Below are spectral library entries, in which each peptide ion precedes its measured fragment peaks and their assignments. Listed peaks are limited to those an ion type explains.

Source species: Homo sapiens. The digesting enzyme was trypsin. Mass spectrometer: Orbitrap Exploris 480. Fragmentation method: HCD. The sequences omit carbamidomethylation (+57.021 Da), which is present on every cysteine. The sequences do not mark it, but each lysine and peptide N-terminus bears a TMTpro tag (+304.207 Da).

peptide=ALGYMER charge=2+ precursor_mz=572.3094
112.087;15 imm. R-17
136.076;23 imm. Y
158.092;27 y1-17
175.119;100 y1
287.135;9 y2-17
304.162;6 y2
305.214;20 tag ion
348.257;8 a1
376.251;16 b1
418.175;9 y3-17
489.336;6 b2
546.357;18 b3
681.423;6 a4
709.421;15 b4
768.377;7 y6
Estimated confidence: 99%

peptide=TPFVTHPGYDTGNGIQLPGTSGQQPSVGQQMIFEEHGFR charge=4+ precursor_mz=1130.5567
110.071;70 imm. H
155.081;18 internal PG
167.081;15 internal PS-18
175.119;19 y1
185.092;19 internal PS
186.087;14 internal GQ
238.118;11 internal PGT-18
256.129;22 internal PGT
273.119;11 internal TGN
314.145;13 internal GQQ
343.161;10 internal PGTS
378.267;10 a1
379.209;32 y3
406.262;95 b1
433.171;16 internal PGYD
516.267;51 y4
528.240;34 internal PGTSGQ
645.310;32 y5
650.383;30 b3
652.852;10 b9^2
710.366;23 b10^2
749.451;37 b4
774.352;25 y6
789.400;12 b12^2
832.488;21 b5-18
846.422;21 b13^2
850.499;51 b5
874.931;100 b14^2
881.421;9 y15^2
881.922;14 y15^2 13C
921.421;59 y7
922.965;10 b15-17^2
931.474;57 b15^2
959.563;20 a6
969.548;15 b6-18
986.994;19 b16-17^2
987.559;65 b6
995.503;80 b16^2
1034.505;36 y8
1052.045;29 b17^2
1165.545;30 y9
1293.603;22 y10
1478.684;51 y12
1479.686;53 y12 13C
1577.752;9 y13
1761.837;51 y15
1762.840;64 y15 13C
Estimated confidence: 99%

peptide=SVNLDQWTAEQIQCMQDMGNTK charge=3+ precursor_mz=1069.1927
145.097;6 internal TA-28
159.092;70 imm. W
173.092;13 internal TA
201.087;11 internal AE
240.098;11 internal EQ-18
242.150;10 internal QI
244.093;15 internal DQ
258.109;13 internal EQ
289.096;9 internal QC
302.134;8 internal TAE
305.214;15 tag ion
329.145;10 internal AEQ
375.133;8 internal MQD
392.246;18 b1
420.137;9 internal QCM
451.320;44 y1
491.315;22 b2
535.164;6 internal CMQD
552.368;34 y2
605.358;47 b3
666.410;16 y3
690.448;6 a4
706.405;8 y4-17
718.442;38 b4
723.432;51 y4
833.468;78 b5
854.472;29 y5
933.535;9 a6
961.527;100 b6
969.499;25 y6
1080.535;9 y7-17
1097.558;12 y7
1119.609;17 a7
1147.608;25 b7
1228.597;7 y8
1248.655;17 b8
1319.692;8 b9
1388.628;10 y9
1448.732;11 b10
1576.795;7 b11
Estimated confidence: 99%

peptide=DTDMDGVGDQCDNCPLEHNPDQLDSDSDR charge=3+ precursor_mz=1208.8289
110.071;40 imm. H
112.087;4 imm. R-17
158.092;6 y1-17
175.119;62 y1
183.149;10 internal PL-28
211.144;8 internal PL
249.098;6 internal EH-18
252.109;18 internal HN
267.108;8 internal EH
273.119;4 y2-17
275.081;4 internal NC
276.064;4 internal CD
290.146;4 y2
301.114;5 internal GDQ
340.186;11 internal PLE
341.145;6 internal PDQ
360.151;4 y3-17
363.141;5 internal EHN-18
371.174;7 internal CPL
377.177;62 y3
381.151;6 internal EHN
390.107;9 internal CDN
420.241;26 b1
477.244;5 internal PLEH
492.205;6 y4
521.288;7 b2
569.255;4 internal PDQLD
579.236;71 y5
591.288;11 internal PLEHN
636.315;41 b3
694.263;22 y6
699.797;4 y12^2
767.356;15 b4
807.347;13 y7
869.386;6 y15^2
882.383;48 b5
917.396;9 y8-18
918.381;14 y8-17
935.406;44 y8
939.404;39 b6
1010.478;14 a7
1020.463;4 b7-18
1033.406;5 y9-17
1038.473;41 b7
1050.433;10 y9
1095.495;10 b8
1129.475;7 y10-18
1147.485;100 y10
1210.521;22 b9
1244.505;10 y11-17
1261.529;32 y11
1338.580;9 b10
1398.587;21 y12
1527.630;7 y13
1737.767;10 y15
Estimated confidence: 99%

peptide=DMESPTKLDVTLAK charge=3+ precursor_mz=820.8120
305.214;61 tag ion
420.241;89 b1
451.320;100 y1
522.357;90 y2
523.287;8 a2
551.281;26 b2
635.441;48 y3
652.329;19 a3
680.324;78 b3
699.383;32 b7^2
736.489;70 y4
739.361;16 a4
749.346;12 b4-18
755.926;15 b8^2
767.356;71 b4
813.438;88 b9^2
835.557;55 y5
847.540;14 y10^2
859.521;18 internal PTKLD
862.972;23 b10^2
891.054;11 y11^2
904.491;15 b11-18^2
913.496;24 b11^2
950.584;41 y6
961.033;7 b12-18^2
965.457;19 b6
970.038;9 b12^2
1005.558;10 b13^2
1021.096;8 y13^2
1063.669;25 y7
Estimated confidence: 99%

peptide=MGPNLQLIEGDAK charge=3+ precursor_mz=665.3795
253.166;16 y2-17^2
305.214;68 tag ion
436.255;27 b1
451.320;100 y1
493.276;30 b2
522.357;19 y2
694.405;21 y4
704.372;80 b4
751.431;27 y11^2
817.457;20 b5
823.446;20 y5
919.501;97 y6-17
945.515;21 b6
Estimated confidence: 99%